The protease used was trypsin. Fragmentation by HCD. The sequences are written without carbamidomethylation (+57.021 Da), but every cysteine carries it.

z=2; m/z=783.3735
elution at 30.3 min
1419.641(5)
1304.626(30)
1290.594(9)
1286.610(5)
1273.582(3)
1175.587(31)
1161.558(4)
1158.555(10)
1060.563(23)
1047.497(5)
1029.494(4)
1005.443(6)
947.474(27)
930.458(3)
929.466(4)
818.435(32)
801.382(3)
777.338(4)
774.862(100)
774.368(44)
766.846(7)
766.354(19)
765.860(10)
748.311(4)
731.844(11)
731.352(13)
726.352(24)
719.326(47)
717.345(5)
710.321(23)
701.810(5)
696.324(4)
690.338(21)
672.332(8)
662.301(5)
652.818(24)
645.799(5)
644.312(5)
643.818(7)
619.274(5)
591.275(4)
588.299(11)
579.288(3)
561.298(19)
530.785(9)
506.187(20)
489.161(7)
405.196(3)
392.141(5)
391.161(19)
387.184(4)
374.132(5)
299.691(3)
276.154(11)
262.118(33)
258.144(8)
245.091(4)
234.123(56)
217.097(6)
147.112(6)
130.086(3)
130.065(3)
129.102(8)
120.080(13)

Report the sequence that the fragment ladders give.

The precursor at m/z 783.3735, charge 2+, has a neutral mass of 1564.732 Da.

Beginning at water plus a proton (19.018), read the y ions from the C-terminus:
y1 147.112: +128.094 = K
y2 276.154: +129.042 = E
y3 405.196: +129.042 = E
y4 561.298: +156.102 = R
y5 690.338: +129.040 = E
y6 818.435: +128.097 = K
y7 947.474: +129.039 = E
y8 1060.563: +113.089 = L/I
y9 1175.587: +115.024 = D
y10 1304.626: +129.039 = E
Difference between MH+ and the last y ion: 261.11 = tentatively F + N, order unknown

b fragments, read from the N-terminus, starting with one proton (1.007):
b2 262.118: +261.111 = tentatively F + N, order unknown
b3 391.161: +129.043 = E
b4 506.187: +115.026 = D
b5 619.274: +113.087 = L/I
b6 748.311: +129.037 = E
b8 1005.443: +257.132 = tentatively A + W, or E + K, or R + T, order unknown
b9 1161.558: +156.115 = R
b10 1290.594: +129.036 = E
b11 1419.641: +129.047 = E
Subtracting water and the last b ion from MH+: 128.09 = K

Reading, N- to C-terminus: <gap 261.111>EDLEKEREEK (unresolved stretches are given as masses). Leu and Ile weigh the same, so both are written L.

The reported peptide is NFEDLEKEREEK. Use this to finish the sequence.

The gap of 261.111 is NF, calculated 261.111.
Its calculated mass is 1564.737 Da, and the precursor gives 1564.732.

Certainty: 0.99
Assignments: 120.080 immonium F, 129.102 y1-H2O, 130.086 y1-NH3, 147.112 y1, 234.123 a2, 245.091 b2-NH3, 258.144 y2-H2O, 262.118 b2, 276.154 y2, 374.132 b3-NH3, 387.184 y3-H2O, 391.161 b3, 392.141 internal FED, 405.196 y3, 489.161 b4-NH3, 506.187 b4, 530.785 y8²⁺, 561.298 y4, 579.288 y9-H2O²⁺, 588.299 y9²⁺, 591.275 a5, 619.274 b5, 643.818 y10-H2O²⁺, 644.312 y10-NH3²⁺, 645.799 b10²⁺, 652.818 y10²⁺, 672.332 y5-H2O, 690.338 y5, 701.810 b11-NH3²⁺, 710.321 b11²⁺, 717.345 y11-H2O²⁺, 726.352 y11²⁺, 748.311 b6, 774.368 p-H2O²⁺, 774.862 p-NH3²⁺, 818.435 y6, 929.466 y7-H2O, 930.458 y7-NH3, 947.474 y7, 1005.443 b8, 1060.563 y8, 1158.555 y9-NH3, 1161.558 b9, 1175.587 y9, 1273.582 b10-NH3, 1286.610 y10-H2O, 1290.594 b10, 1304.626 y10, 1419.641 b11